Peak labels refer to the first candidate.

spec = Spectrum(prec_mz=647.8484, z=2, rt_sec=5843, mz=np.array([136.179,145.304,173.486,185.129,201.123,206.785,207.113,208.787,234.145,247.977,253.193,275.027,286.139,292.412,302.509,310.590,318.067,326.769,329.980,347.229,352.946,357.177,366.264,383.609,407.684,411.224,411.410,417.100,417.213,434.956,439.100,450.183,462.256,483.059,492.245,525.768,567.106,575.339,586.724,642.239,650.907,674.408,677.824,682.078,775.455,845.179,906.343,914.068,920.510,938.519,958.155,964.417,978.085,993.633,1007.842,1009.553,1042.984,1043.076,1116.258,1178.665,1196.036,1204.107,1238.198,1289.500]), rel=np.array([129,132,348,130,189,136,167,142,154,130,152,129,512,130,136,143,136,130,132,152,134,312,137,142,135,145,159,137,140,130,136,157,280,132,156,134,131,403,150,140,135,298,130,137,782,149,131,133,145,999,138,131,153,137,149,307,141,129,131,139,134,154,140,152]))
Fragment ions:
* 938.519 = y8+
* 775.455 = y7+
* 286.139 = b3+
* 575.339 = y5+
* 357.177 = b4+
* 1009.553 = y9+
* 674.408 = y6+
* 462.256 = y4+
* 234.145 = y2+
* 347.229 = y3+
* 920.510 = y8-H2O+
Likeliest peptide: GDIAYTVLDLSK (0.99)
Elemental formula: C58H95N13O20; Precursor error: +0.5 ppm; Explained intensity: 36%; Protein match: Phosphoglycerate dehydrogenase (CHLRE_07g344550v5, A0A2K3DKU5); Taxon: Chlamydomonas reinhardtii; Observed mass: 1293.682 Da; Residues the ladder does not order: G1-I3, S11-K12

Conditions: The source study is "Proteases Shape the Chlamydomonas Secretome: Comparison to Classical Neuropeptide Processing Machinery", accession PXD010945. The sample was sourced from Chlamydomonas reinhardtii. The sample: material: soluble secretome of mating gametes; extract: SDS-PAGE gel slice, tryptic digest. Proteins were proteolysed with trypsin. Tandem mass spectra were obtained on Orbitrap Fusion.